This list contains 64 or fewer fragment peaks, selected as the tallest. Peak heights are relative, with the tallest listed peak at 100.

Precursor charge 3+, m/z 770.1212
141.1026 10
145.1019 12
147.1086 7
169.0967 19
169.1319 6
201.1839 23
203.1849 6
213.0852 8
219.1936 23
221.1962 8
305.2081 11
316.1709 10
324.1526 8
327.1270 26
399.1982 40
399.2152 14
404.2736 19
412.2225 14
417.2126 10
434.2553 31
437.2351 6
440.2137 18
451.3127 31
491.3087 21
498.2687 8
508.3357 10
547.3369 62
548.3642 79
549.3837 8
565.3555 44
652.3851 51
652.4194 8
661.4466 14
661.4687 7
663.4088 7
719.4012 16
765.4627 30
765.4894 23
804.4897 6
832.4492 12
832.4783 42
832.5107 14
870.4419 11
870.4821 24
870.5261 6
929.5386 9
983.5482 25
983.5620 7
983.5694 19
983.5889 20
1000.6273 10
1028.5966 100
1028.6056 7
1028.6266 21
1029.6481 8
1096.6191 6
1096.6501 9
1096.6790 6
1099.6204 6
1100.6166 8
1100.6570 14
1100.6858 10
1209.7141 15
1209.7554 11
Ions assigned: 305.21 = cleaved tag | 404.27 = b_1 | 417.21 = internal PAFT | 451.31 = y_1 | 491.31 = b_2 | 508.34 = y_2 | 565.36 = y_3 | 652.39 = y_4 | 719.40 = b_4 | 765.46 = y_5 | 804.49 = a_5 | 832.48 = b_5 | 929.54 = b_6 | 1028.61 = b_7
Ranked matches:
1. (+304.21)-VSPMLPVPAFTVISGGK(+304.21) [confident, 99%]
PTMs: an iTRAQ 8-plex tag on the N-terminus and an iTRAQ 8-plex tag on K17
Molecular formula: C93[13C]14H178N24[15N]2O27S
Precursor mass error: -2.9 ppm
Precursor neutral mass: 2307.342 Da
Further peaks fit a co-eluting peptide: (+304.21)-EIPPELILPDNILPK(+304.21), charge 3, m/z 770.46; its peaks: 547.34 = b_2 | 548.36 = y_2 | 661.45 = y_3 | 870.48 = b_5 | 983.56 = b_6 | 1096.65 = b_7 | 1100.66 = y_7

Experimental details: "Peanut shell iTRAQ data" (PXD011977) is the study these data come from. Sample organism: Arachis hypogaea. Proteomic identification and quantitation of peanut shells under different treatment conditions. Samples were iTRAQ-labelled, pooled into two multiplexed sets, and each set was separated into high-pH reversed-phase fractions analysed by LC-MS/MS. Sample details: run type: fraction series; material: shell; extract: high-pH reversed-phase peptide fraction; itraq channels: mixed treatment conditions. Proteolytic enzyme: trypsin. Measured on TripleTOF 5600.